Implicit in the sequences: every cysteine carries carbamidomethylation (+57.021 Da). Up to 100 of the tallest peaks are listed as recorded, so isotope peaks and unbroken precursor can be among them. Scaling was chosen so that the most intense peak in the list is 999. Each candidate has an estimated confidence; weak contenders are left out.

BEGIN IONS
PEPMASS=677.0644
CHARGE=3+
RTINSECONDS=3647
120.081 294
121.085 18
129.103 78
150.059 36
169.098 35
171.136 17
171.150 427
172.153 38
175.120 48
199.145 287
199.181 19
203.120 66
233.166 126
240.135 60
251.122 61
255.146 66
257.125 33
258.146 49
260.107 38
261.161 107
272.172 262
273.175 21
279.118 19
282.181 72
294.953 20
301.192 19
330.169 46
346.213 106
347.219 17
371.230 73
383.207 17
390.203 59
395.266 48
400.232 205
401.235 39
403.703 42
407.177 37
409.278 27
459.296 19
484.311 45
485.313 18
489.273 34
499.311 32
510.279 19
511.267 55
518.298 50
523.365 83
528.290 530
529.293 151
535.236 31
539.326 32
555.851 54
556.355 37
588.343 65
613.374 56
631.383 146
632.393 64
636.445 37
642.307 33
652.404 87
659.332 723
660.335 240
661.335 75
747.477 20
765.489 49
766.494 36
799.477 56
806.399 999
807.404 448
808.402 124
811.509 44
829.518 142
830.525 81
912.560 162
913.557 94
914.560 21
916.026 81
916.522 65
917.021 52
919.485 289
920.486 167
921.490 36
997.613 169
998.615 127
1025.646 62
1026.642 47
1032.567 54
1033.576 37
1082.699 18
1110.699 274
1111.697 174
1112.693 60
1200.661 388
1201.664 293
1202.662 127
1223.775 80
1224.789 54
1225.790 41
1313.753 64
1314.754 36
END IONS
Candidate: VVFLEKLPALLFMQQPR
Confidence: 99%
PTMs: none
Precursor mass error: +5.9 ppm
Share of listed intensity explained: 88%
Bond coverage: 14 of 16
Protein match: Neuronal acetylcholine receptor subunit beta-2 (CHRNB2, P17787)
Position in protein: 337-353
Precursor neutral mass: 2028.171 Da
Stretches of unproven order: P8-A9
Fragment ions: immonium F at 120.081; immonium F iso1 at 121.085; PA internal at 169.098; a2 at 171.150; a2 iso1 at 172.153; y1 at 175.120; b2 at 199.145; FL-CO internal at 233.166; EK-H2O internal at 240.135; FM-CO internal at 251.122; y2-NH3 at 255.146; QQ internal at 257.125; EK internal at 258.146; MQ internal at 260.107; FL internal at 261.161; y2 at 272.172; y2 iso1 at 273.175; FM internal at 279.118; LPA internal at 282.181; y5²⁺ at 330.169; b3 at 346.213; b3 iso1 at 347.219; LEK internal at 371.230; y3-NH3 at 383.207; FLE internal at 390.203; LPAL internal at 395.266; y3 at 400.232; y3 iso1 at 401.235; y6²⁺ at 403.703; FMQ internal at 407.177; b4 at 459.296; LEKL internal at 484.311; LEKL internal iso1 at 485.313; VFLE internal at 489.273; b9²⁺ at 499.311; y4-H2O at 510.279; y4-NH3 at 511.267; FLEK internal at 518.298; y4 at 528.290; y4 iso1 at 529.293; FMQQ internal at 535.236; b10²⁺ at 555.851; b10²⁺ iso1 at 556.355; b5 at 588.343; y5-NH3 at 642.307; y5 at 659.332; y5 iso1 at 660.335; y5 iso2 at 661.335; y6 at 806.399; y6 iso1 at 807.404; y6 iso2 at 808.402; b7-H2O at 811.509; b7 at 829.518; b7 iso1 at 830.525; y15²⁺ at 916.026; y15²⁺ iso1 at 916.522; y15²⁺ iso2 at 917.021; y7 at 919.485; y7 iso1 at 920.486; y7 iso2 at 921.490; b9 at 997.613; b9 iso1 at 998.615; y8 at 1032.567; y8 iso1 at 1033.576; a10 at 1082.699; b10 at 1110.699; b10 iso1 at 1111.697; b10 iso2 at 1112.693; y10 at 1200.661; y10 iso1 at 1201.664; y10 iso2 at 1202.662; b11 at 1223.775; b11 iso1 at 1224.789; b11 iso2 at 1225.790; y11 at 1313.753; y11 iso1 at 1314.754

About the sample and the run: Taxon: Homo sapiens. Proteolytic enzyme: trypsin. Peptide fragmentation: HCD.